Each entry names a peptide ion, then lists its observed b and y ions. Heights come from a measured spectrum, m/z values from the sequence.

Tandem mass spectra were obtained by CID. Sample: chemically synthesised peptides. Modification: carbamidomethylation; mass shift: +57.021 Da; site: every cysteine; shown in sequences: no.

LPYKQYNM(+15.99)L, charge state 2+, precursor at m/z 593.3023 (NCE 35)
211.144 -> I=0.04 b2
279.137 -> I=0.06 y2
315.684 -> I=0.01 b5++
374.207 -> I=0.04 b3
393.180 -> I=0.06 y3
397.216 -> I=0.01 b6++
406.702 -> I=0.01 y6++
454.237 -> I=0.01 b7++
488.234 -> I=0.04 y7++
502.302 -> I=0.04 b4
527.755 -> I=0.13 b8++
536.760 -> I=1.00 y8++
556.244 -> I=0.03 y4
630.361 -> I=0.03 b5
684.302 -> I=0.03 y5
793.424 -> I=0.09 b6
812.397 -> I=0.09 y6
907.467 -> I=0.09 b7
975.460 -> I=0.15 y7
1054.503 -> I=0.01 b8
1072.513 -> I=0.04 y8

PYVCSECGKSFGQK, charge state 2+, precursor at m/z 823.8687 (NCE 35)
261.123 -> I=0.19 b2
275.171 -> I=0.05 y2
332.193 -> I=0.20 y3
360.192 -> I=0.14 b3
456.224 -> I=0.01 y8++
479.261 -> I=0.19 y4
520.222 -> I=0.12 b4
564.261 -> I=0.09 y10++
566.293 -> I=0.40 y5
607.254 -> I=0.19 b5
644.276 -> I=0.17 y11++
658.276 -> I=0.12 b11++
693.811 -> I=0.51 y12++
694.388 -> I=0.41 y6
736.297 -> I=0.24 b6
750.816 -> I=0.43 b13++
751.410 -> I=0.46 y7
775.342 -> I=0.46 y13++
896.328 -> I=0.16 b7
911.440 -> I=0.37 y8
953.349 -> I=0.06 b8
1040.483 -> I=0.35 y9
1081.444 -> I=0.39 b9
1127.515 -> I=0.56 y10
1168.476 -> I=0.08 b10
1287.546 -> I=1.00 y11
1315.545 -> I=0.27 b11
1386.614 -> I=0.24 y12
1500.625 -> I=0.15 b13

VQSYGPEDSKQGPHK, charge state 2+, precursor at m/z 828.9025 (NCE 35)
284.172 -> I=0.06 y2
315.166 -> I=0.08 b3
381.224 -> I=0.05 y3
438.246 -> I=0.13 y4
448.733 -> I=0.02 y8++
478.230 -> I=0.05 b4
535.251 -> I=0.07 b5
566.305 -> I=0.11 y5
638.794 -> I=0.01 b12++
671.823 -> I=0.36 y12++
694.399 -> I=0.18 y6
715.339 -> I=1.00 y13++
755.850 -> I=0.21 b14++
761.346 -> I=0.09 b7
781.432 -> I=0.76 y7
876.373 -> I=0.19 b8
896.458 -> I=0.19 y8
963.405 -> I=0.03 b9
1025.501 -> I=0.07 y9
1091.500 -> I=0.10 b10
1122.554 -> I=0.56 y10
1179.575 -> I=0.89 y11
1219.559 -> I=0.08 b11
1276.580 -> I=0.05 b12
1342.639 -> I=0.15 y12
1429.671 -> I=0.41 y13
1510.692 -> I=0.05 b14

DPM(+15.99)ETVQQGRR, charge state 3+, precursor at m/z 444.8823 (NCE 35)
166.114 -> I=0.01 y2++
175.119 -> I=0.03 y1
213.087 -> I=0.12 b2
258.654 -> I=0.07 y4++
322.683 -> I=0.18 y5++
331.220 -> I=0.01 y2
360.122 -> I=0.07 b3
372.217 -> I=0.94 y6++
388.242 -> I=0.05 y3
422.741 -> I=0.61 y7++
487.262 -> I=1.00 y8++
489.165 -> I=0.14 b4
516.300 -> I=0.02 y4
560.780 -> I=0.98 y9++
579.764 -> I=0.03 b10++
590.213 -> I=0.05 b5
609.306 -> I=0.03 y10++
644.359 -> I=0.01 y5
689.281 -> I=0.01 b6
743.427 -> I=0.01 y6
817.340 -> I=0.01 b7

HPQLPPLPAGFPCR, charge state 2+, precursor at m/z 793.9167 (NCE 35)
235.119 -> I=0.14 b2
335.150 -> I=0.08 y2
363.178 -> I=0.03 b3
392.229 -> I=0.05 b7++
402.695 -> I=0.02 y7++
432.202 -> I=0.05 y3
459.237 -> I=0.15 y8++
476.262 -> I=0.22 b4
476.274 -> I=0.22 b9++
507.763 -> I=0.06 y9++
556.289 -> I=0.40 y10++
573.314 -> I=0.05 b5
578.319 -> I=0.03 b11++
579.271 -> I=0.10 y4
612.832 -> I=0.09 y11++
636.292 -> I=0.10 y5
670.367 -> I=0.11 b6
676.861 -> I=0.13 y12++
725.387 -> I=1.00 y13++
783.451 -> I=0.15 b7
804.382 -> I=0.16 y7
880.504 -> I=0.07 b8
917.466 -> I=0.04 y8
951.541 -> I=0.15 b9
1008.562 -> I=0.02 b10
1014.519 -> I=0.06 y9
1111.572 -> I=0.92 y10
1155.631 -> I=0.07 b11
1224.656 -> I=0.27 y11
1252.684 -> I=0.05 b12
1352.714 -> I=0.70 y12
1412.714 -> I=0.12 b13
1449.767 -> I=0.02 y13

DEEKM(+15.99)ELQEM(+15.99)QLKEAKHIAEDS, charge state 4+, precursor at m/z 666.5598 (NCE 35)
221.077 -> I=0.04 y2
245.077 -> I=0.10 b2
267.136 -> I=0.01 y7+++
325.129 -> I=0.02 b5++
336.153 -> I=0.01 y6++
350.119 -> I=0.03 y3
374.119 -> I=0.03 b3
376.528 -> I=0.01 y10+++
389.650 -> I=0.04 b6++
400.201 -> I=0.03 y7++
414.223 -> I=0.04 y11+++
421.157 -> I=0.02 y4
435.719 -> I=0.06 y8++
446.192 -> I=0.08 b7++
500.241 -> I=0.03 y9++
502.214 -> I=0.04 b4
505.921 -> I=0.05 y13+++
510.221 -> I=0.06 b8++
534.241 -> I=0.07 y5
555.588 -> I=0.06 b13+++
564.288 -> I=0.06 y10++
574.742 -> I=0.10 b9++
591.621 -> I=0.11 y15+++
622.282 -> I=0.11 b15+++
629.316 -> I=0.26 y16+++
648.260 -> I=0.42 b10++
649.250 -> I=0.40 b5
664.980 -> I=0.01 b16+++
671.299 -> I=0.03 y6
672.330 -> I=0.02 y17+++
684.859 -> I=0.05 y12++
710.666 -> I=0.05 b17+++
712.289 -> I=0.08 b11++
721.342 -> I=0.02 y18+++
748.361 -> I=0.22 b18+++
758.377 -> I=0.21 y13++
764.040 -> I=0.15 y19+++
768.831 -> I=0.07 b12++
778.292 -> I=0.28 b6
799.394 -> I=0.06 y7
807.054 -> I=0.40 y20+++
815.054 -> I=0.86 b20+++
822.898 -> I=0.40 y14++
832.879 -> I=0.08 b13++
853.396 -> I=1.00 b21+++
870.432 -> I=0.05 y8
886.928 -> I=0.43 y15++
891.376 -> I=0.12 b7
897.400 -> I=0.07 b14++
932.919 -> I=0.03 b15++
943.470 -> I=0.05 y16++
996.966 -> I=0.03 b16++
999.474 -> I=0.03 y9
1007.991 -> I=0.02 y17++
1019.435 -> I=0.03 b8
1065.496 -> I=0.01 b17++
1081.509 -> I=0.02 y18++
1127.569 -> I=0.01 y10
1145.556 -> I=0.01 y19++
1148.478 -> I=0.02 b9
1157.556 -> I=0.01 b19++
1240.653 -> I=0.01 y11
1295.513 -> I=0.01 b10

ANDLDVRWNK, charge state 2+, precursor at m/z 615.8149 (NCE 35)
186.087 -> I=0.06 b2
261.156 -> I=0.07 y2
301.114 -> I=0.39 b3
351.706 -> I=0.22 y5++
409.219 -> I=0.04 y6++
414.198 -> I=0.10 b4
447.235 -> I=0.14 y3
465.761 -> I=0.78 y7++
523.275 -> I=0.77 y8++
529.225 -> I=0.34 b5
542.762 -> I=0.07 b9++
580.296 -> I=0.36 y9++
603.336 -> I=0.31 y4
628.294 -> I=0.03 b6
702.405 -> I=1.00 y5
784.395 -> I=0.34 b7
817.432 -> I=0.71 y6
930.516 -> I=0.21 y7
970.474 -> I=0.16 b8
1045.542 -> I=0.20 y8
1084.517 -> I=0.35 b9
1159.585 -> I=0.01 y9

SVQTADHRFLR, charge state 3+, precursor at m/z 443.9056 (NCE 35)
175.119 -> I=0.01 y1
187.108 -> I=0.08 b2
218.139 -> I=0.01 y3++
288.203 -> I=0.01 y2
296.190 -> I=0.01 y4++
315.166 -> I=0.02 b3
364.719 -> I=0.28 y5++
370.172 -> I=0.03 b7++
416.214 -> I=0.04 b4
422.233 -> I=0.04 y6++
435.271 -> I=0.03 y3
457.751 -> I=0.03 y7++
487.251 -> I=0.01 b5
508.275 -> I=0.27 y8++
521.757 -> I=0.01 b9++
572.305 -> I=1.00 y9++
578.299 -> I=0.01 b10++
591.373 -> I=0.01 y4
602.278 -> I=0.01 b6
621.839 -> I=0.01 y10++
728.431 -> I=0.01 y5
739.337 -> I=0.01 b7
843.458 -> I=0.01 y6
895.438 -> I=0.01 b8
914.495 -> I=0.01 y7
1042.506 -> I=0.01 b9

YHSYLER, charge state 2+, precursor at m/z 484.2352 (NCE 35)
175.119 -> I=0.03 y1
276.116 -> I=0.01 b4++
301.130 -> I=0.65 b2
304.162 -> I=0.01 y2
332.658 -> I=0.01 b5++
334.174 -> I=0.01 y5++
388.162 -> I=0.05 b3
402.704 -> I=0.32 y6++
417.246 -> I=0.02 y3
551.225 -> I=0.01 b4
580.309 -> I=0.13 y4
664.309 -> I=0.01 b5
667.341 -> I=1.00 y5
793.352 -> I=0.03 b6
804.400 -> I=0.01 y6

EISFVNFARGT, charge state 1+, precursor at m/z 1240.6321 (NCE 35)
404.225 -> I=0.03 y4
477.234 -> I=0.01 b4
551.294 -> I=0.07 y5
665.337 -> I=0.09 y6
690.346 -> I=0.03 b6
764.405 -> I=0.11 y7
837.414 -> I=0.03 b7
908.451 -> I=0.06 b8
911.473 -> I=0.11 y8
998.505 -> I=0.10 y9
1064.552 -> I=0.84 b9
1111.589 -> I=1.00 y10
1121.574 -> I=0.44 b10

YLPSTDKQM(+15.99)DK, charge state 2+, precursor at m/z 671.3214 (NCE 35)
262.140 -> I=0.01 y2
277.155 -> I=0.02 b2
333.168 -> I=0.01 y5++
374.207 -> I=0.01 b3
403.208 -> I=0.01 b7++
409.175 -> I=0.01 y3
441.205 -> I=0.01 y7++
461.239 -> I=0.01 b4
484.721 -> I=0.01 y8++
533.248 -> I=1.00 y9++
537.234 -> I=0.02 y4
540.755 -> I=0.01 b9++
562.287 -> I=0.01 b5
589.790 -> I=0.03 y10++
598.269 -> I=0.01 b10++
665.329 -> I=0.02 y5
677.314 -> I=0.01 b6
780.356 -> I=0.01 y6
805.409 -> I=0.01 b7
881.403 -> I=0.02 y7
933.468 -> I=0.01 b8
968.435 -> I=0.02 y8
1065.488 -> I=0.15 y9
1080.503 -> I=0.01 b9
1178.572 -> I=0.01 y10
1195.530 -> I=0.02 b10

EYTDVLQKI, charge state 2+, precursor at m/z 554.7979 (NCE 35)
251.173 -> I=0.01 y4++
260.197 -> I=0.57 y2
293.113 -> I=0.08 b2
300.708 -> I=0.01 y5++
358.221 -> I=0.01 y6++
388.255 -> I=0.40 y3
394.161 -> I=0.02 b3
408.745 -> I=0.16 y7++
489.251 -> I=0.15 b8++
490.277 -> I=0.06 y8++
501.340 -> I=1.00 y4
509.188 -> I=0.03 b4
600.408 -> I=0.17 y5
608.256 -> I=0.10 b5
715.435 -> I=0.28 y6
721.340 -> I=0.08 b6
816.483 -> I=0.28 y7
849.399 -> I=0.22 b7
977.494 -> I=0.12 b8
979.546 -> I=0.01 y8